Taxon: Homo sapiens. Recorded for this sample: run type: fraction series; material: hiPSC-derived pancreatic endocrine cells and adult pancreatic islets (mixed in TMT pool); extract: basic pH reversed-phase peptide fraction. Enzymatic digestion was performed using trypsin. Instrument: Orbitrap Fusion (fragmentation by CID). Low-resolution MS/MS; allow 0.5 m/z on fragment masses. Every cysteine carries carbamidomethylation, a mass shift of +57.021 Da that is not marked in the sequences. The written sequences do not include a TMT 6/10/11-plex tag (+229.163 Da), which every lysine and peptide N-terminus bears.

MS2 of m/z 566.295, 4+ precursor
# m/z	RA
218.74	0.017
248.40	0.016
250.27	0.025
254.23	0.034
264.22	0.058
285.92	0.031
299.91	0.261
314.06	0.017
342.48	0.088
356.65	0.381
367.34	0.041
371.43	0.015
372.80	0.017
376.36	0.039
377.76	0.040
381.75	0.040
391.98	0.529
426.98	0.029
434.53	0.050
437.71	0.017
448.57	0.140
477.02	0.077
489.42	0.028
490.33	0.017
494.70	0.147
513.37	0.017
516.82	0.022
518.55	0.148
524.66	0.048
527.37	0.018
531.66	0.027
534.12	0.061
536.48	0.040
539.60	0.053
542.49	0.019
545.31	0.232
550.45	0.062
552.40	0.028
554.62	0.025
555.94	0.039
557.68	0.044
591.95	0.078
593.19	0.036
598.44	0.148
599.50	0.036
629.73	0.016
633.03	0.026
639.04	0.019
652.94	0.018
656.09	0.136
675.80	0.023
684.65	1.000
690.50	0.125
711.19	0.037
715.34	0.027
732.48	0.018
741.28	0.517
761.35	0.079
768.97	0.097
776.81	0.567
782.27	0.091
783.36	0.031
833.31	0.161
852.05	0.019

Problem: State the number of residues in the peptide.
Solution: 19 amino acid residues.

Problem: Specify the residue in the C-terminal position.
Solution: Arginine, R.

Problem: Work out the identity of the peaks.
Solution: 715.34 -> y7, 656.09 -> y12²⁺, 684.65 -> y13²⁺ +G, 741.28 -> y14²⁺ +L, 494.70 -> y14³⁺, 776.81 -> y15²⁺ +A, 833.31 -> y16²⁺ +L, 367.34 -> b1 +H, 598.44 -> b3 +CA, 299.91 -> b3²⁺, 356.65 -> b4²⁺ +L, 782.27 -> b5 +A, 391.98 -> b5²⁺, 448.57 -> b6²⁺ +L, 599.50 -> b3 iso1, 783.36 -> b5 iso1

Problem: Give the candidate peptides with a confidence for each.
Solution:
  HCALALGNCALHGGQAVQR (high, 99%)

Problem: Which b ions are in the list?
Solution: b1, b3, b4, b5 and b6.

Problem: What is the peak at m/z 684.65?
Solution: The peak at m/z 684.65 is the ion y13²⁺, which here means the last 13 residues (GNCALHGGQAVQR), charge 2+.